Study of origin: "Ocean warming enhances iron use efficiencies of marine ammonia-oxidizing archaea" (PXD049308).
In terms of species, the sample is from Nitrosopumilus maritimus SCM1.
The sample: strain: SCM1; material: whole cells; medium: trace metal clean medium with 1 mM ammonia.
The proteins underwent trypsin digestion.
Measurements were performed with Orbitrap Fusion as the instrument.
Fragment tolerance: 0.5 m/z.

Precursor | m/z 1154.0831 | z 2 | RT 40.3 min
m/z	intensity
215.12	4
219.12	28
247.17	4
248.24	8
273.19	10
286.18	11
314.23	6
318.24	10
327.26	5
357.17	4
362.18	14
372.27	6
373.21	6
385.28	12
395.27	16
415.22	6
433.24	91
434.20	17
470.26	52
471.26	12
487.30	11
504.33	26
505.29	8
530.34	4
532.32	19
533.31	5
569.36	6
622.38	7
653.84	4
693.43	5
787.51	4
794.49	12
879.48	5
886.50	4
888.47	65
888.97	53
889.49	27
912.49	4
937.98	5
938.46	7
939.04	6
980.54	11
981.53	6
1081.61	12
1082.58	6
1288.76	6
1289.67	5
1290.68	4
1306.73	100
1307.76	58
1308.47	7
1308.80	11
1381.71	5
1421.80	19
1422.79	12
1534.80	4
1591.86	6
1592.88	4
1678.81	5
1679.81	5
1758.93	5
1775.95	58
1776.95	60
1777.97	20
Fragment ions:
| m/z | ion |
|---|---|
| 248.24 | y2 |
| 395.27 | y3 |
| 622.38 | y5 |
| 693.43 | y6 |
| 794.49 | y7 |
| 980.54 | y9 |
| 1081.61 | y10 |
| 1306.73 | y12 |
| 653.84 | y12++ |
| 1421.80 | y13 |
| 1534.80 | y14 |
| 1591.86 | y15 |
| 1678.81 | y16 |
| 1775.95 | y17 |
| 888.47 | y17++ |
| 937.98 | y18++ |
| 219.12 | b2 |
| 318.24 | b3 |
| 433.24 | b4 |
| 532.32 | b5 |
| 886.50 | b9 |
| 1288.76 | y12-H2O |
| 787.51 | y15-H2O++ |
| 1758.93 | y17-NH3 |
| 879.48 | y17-H2O++ |
| 415.22 | b4-H2O |
| 504.33 | a5 |
| 434.20 | b4 13C |
| 533.31 | b5 13C |
| 981.53 | y9 13C |
| 1082.58 | y10 13C |
| 1307.76 | y12 13C |
| 1422.79 | y13 13C |
| 1592.88 | y15 13C |
| 1679.81 | y16 13C |
| 1776.95 | y17 13C |
Candidate: FAVDVPSGLDPQTGETANIFTK
Estimated probability: 0.99
Modifications: none
Molecular formula: C103H159N25O35
Error: +3.7 ppm
Cleavages seen: 16 of 21
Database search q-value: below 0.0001
Order taken from the database: F1-A2, P11-Q12, G14-E15, N18-I19, T21-K22